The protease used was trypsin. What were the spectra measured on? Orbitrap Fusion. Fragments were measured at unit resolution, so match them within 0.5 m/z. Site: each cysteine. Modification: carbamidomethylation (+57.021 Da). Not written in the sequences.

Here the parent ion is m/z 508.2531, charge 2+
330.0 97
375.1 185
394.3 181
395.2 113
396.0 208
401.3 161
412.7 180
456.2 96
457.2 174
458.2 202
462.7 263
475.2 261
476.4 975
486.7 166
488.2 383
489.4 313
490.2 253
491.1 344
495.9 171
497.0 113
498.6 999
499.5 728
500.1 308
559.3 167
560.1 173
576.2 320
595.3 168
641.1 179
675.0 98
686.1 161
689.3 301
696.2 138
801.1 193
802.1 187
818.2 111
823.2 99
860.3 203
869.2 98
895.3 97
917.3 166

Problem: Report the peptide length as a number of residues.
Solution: 9 residues.

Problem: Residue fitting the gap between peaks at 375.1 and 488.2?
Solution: The gap comes to 113.1. The residue that fits is leucine or isoleucine (L/I), residue mass 113.1.

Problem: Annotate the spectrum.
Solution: 375.1 y3 +SIR, 488.2 y4 +L, 559.3 y5 +A, 696.2 y6 +H, 457.2 b4, 641.1 b6 +AL, 823.2 b8-H2O

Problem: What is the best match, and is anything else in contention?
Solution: M(ox)DGHALSIR
Match probability: 99%

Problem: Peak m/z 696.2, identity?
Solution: Peak at m/z 696.2, assigned y6: the last 6 residues (HALSIR), charge 1+.

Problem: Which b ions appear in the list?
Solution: b4 and b6.

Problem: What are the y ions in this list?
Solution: y3, y4, y5 and y6.

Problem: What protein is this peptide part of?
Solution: Uncharacterized protein (KP509_32G017100, A0A8T2QS01), residues 156 to 164.